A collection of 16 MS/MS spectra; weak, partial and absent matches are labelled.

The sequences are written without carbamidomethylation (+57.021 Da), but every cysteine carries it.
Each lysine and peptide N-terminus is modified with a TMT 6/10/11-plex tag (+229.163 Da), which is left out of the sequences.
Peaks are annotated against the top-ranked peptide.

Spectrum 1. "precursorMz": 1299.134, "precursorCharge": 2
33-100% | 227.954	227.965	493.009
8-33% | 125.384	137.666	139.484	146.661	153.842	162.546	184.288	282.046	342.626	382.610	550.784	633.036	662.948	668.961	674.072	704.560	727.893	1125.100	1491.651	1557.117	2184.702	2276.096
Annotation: none made
Leading candidate: unknown

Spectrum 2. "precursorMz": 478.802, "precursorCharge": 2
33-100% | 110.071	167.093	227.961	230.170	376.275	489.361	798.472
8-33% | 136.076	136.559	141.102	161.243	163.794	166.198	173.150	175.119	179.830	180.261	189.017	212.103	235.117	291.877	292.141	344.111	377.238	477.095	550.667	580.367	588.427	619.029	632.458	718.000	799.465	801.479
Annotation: none made
Leading candidate: no reliable match

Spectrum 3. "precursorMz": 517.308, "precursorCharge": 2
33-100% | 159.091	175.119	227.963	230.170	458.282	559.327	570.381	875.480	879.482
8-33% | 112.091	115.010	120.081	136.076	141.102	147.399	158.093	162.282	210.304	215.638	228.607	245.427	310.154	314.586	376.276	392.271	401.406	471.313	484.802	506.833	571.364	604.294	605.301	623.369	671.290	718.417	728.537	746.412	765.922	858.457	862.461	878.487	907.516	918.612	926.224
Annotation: none made
Leading candidate: none found

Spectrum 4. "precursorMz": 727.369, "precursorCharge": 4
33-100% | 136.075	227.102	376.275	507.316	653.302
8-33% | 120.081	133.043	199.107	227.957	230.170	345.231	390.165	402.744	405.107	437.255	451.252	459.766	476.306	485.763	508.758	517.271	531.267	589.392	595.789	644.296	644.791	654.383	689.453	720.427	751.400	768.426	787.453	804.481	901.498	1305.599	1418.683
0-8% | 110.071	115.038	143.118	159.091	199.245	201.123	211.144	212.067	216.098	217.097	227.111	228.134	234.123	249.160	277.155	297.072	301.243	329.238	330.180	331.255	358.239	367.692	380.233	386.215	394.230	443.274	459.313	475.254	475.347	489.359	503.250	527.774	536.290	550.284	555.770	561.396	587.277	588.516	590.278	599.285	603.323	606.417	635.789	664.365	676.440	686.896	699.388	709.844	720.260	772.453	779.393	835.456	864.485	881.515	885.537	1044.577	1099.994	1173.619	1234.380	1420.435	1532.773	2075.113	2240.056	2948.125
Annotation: none made
Leading candidate: unknown

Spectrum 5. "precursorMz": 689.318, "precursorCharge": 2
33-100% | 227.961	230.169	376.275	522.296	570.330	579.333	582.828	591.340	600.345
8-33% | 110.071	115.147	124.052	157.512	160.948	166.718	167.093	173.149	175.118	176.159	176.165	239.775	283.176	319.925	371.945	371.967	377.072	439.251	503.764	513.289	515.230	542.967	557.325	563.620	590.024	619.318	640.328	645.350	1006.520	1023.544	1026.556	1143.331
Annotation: none made
Leading candidate: unknown

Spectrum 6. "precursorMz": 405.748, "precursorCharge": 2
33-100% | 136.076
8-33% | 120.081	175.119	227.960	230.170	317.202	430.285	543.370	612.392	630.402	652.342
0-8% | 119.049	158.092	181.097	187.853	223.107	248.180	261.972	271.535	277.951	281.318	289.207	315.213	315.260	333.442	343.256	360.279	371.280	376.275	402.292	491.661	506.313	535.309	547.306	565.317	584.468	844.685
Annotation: none made
Leading candidate: none found

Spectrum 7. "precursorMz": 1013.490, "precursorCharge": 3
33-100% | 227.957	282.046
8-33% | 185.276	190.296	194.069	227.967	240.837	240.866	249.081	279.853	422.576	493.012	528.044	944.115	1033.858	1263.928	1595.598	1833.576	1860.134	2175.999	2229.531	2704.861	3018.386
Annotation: none made
Leading candidate: unassigned

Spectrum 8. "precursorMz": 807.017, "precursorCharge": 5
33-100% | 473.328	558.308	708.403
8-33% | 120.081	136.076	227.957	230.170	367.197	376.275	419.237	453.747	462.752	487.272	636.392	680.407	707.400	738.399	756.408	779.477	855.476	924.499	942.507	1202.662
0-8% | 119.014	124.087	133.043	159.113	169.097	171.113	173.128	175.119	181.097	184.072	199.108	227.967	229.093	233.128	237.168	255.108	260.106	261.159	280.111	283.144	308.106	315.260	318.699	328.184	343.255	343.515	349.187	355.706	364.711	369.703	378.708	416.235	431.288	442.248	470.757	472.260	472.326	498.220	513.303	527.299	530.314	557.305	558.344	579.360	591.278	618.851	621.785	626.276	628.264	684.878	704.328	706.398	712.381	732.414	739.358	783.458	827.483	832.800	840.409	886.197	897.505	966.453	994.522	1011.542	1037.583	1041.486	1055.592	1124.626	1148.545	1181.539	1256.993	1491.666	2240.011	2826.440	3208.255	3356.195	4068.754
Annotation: none made
Leading candidate: no peptide assigned

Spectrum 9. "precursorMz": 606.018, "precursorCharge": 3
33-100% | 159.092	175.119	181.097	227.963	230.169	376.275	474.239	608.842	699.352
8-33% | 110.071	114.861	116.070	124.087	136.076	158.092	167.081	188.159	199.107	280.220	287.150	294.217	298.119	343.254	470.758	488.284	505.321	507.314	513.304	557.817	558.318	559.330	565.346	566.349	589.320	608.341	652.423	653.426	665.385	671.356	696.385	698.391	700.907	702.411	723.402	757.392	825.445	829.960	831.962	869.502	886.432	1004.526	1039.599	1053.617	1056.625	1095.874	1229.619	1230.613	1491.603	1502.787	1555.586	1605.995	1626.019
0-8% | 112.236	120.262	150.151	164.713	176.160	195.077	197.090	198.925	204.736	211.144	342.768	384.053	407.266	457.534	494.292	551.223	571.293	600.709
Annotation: 175.119 y1 +R; 488.284 y4 +ALE; 702.411 y6 +TI; 1229.619 y10; 294.217 b1++ +K; 407.266 b3++ +PE; 557.817 b5++ +WD; 608.341 b6++ +T; 158.092 y1-NH3; 159.092 imm. W; 230.169 whole tag; 558.318 b5++ 13C
Leading candidate: KPEWDTIALER
How sure: more likely than not, 75%
Close rivals: anything else [less likely, 25%]

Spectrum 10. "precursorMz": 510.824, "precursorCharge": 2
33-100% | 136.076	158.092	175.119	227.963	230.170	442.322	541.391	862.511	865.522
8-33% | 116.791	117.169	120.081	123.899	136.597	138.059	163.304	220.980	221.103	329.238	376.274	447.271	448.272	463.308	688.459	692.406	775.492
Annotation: 175.119 y1 +R; 692.406 y6; 329.238 b1 +V; 442.322 b2 +L; 541.391 b3 +V; 688.459 b4 +F; 775.492 b5 +S; 158.092 y1-NH3; 120.081 imm. F; 230.170 whole tag
Leading candidate: VLVFSAR
How sure: highly likely, 85%
Close rivals: anything else [less likely, 15%]
Modified residues: only the fixed ones
Formula: C45[13C]4H82N11[15N]O11
Protein's organism: Drosophila melanogaster

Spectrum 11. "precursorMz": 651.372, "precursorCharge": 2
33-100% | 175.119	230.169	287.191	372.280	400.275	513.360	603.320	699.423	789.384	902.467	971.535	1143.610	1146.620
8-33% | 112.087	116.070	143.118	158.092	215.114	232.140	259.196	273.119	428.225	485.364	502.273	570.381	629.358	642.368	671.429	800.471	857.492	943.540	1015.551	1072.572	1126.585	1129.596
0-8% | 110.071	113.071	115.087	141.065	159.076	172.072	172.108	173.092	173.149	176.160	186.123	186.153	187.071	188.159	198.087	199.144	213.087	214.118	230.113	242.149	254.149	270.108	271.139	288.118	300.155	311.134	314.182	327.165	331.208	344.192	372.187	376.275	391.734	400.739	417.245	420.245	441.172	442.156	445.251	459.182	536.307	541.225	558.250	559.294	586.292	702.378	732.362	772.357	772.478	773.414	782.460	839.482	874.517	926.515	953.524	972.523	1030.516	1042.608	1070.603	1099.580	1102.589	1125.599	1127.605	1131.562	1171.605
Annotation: none made
Leading candidate: no confident match

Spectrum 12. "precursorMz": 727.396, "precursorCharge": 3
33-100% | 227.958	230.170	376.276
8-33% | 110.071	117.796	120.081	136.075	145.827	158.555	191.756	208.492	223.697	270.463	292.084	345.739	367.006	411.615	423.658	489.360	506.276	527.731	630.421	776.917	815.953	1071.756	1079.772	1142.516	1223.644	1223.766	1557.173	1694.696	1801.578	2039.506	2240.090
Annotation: none made
Leading candidate: none found

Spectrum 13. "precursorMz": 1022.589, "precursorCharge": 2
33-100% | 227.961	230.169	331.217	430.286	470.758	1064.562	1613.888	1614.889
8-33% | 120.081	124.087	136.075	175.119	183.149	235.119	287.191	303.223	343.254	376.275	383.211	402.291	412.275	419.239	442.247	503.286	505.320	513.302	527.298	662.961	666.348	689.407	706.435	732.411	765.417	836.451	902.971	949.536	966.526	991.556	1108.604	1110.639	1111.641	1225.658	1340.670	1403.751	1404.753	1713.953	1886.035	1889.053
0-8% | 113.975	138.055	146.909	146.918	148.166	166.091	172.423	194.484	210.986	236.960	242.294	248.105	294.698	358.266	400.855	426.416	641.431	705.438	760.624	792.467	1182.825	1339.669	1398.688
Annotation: none made
Leading candidate: unassigned

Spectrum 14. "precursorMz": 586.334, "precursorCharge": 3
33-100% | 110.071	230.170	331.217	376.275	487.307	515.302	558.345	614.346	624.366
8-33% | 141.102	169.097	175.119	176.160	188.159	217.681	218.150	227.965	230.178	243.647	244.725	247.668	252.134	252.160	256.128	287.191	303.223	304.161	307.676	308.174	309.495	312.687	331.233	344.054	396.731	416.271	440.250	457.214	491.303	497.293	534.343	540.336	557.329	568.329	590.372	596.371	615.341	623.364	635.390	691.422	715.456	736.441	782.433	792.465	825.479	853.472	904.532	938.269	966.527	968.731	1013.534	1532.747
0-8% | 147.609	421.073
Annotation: 376.275 y1 +K; 534.343 y3 +GT; 635.390 y4 +T; 736.441 y5 +T; 904.532 y7 +PA; 614.346 b4; 782.433 b6 +PA; 853.472 b7 +A; 825.479 a7; 230.170 whole tag
Leading candidate: AANQPAAPATTGTK
How sure: highly likely, 90%
Modified residues: only the fixed ones
Formula: C70[13C]8H131N19[15N]2O24
Protein's organism: Drosophila melanogaster

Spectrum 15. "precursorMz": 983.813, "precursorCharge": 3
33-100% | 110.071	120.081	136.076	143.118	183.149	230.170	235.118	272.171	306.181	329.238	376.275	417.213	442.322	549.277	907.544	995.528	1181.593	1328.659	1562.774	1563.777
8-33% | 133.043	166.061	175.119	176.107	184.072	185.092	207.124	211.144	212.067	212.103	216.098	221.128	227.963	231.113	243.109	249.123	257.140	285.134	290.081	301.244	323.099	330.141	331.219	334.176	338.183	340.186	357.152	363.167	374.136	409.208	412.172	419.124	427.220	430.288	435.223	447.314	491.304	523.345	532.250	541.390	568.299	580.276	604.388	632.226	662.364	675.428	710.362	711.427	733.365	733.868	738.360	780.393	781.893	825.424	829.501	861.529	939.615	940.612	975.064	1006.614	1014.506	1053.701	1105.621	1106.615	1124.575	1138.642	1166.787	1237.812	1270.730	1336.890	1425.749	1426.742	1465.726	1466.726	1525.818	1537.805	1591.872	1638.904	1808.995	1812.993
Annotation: none made
Leading candidate: unassigned

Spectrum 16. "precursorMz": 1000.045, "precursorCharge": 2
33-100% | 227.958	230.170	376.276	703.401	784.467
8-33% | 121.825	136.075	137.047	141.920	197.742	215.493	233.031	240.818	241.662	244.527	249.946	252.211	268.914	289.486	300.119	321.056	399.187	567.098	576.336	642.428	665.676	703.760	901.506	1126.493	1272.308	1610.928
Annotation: none made
Leading candidate: unassigned

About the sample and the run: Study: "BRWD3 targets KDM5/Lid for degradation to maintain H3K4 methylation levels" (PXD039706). The sample under study is from Drosophila melanogaster. Recorded for this sample: material: embryos; time: 18-24 h after egg laying; extract: anti-HA immunoprecipitation; mixed conditions: BRWD3-HA IP and Oregon-R control IP, 3 replicates each. Digestion was done with trypsin. Mass spectrometer Orbitrap Fusion, fragmentation HCD.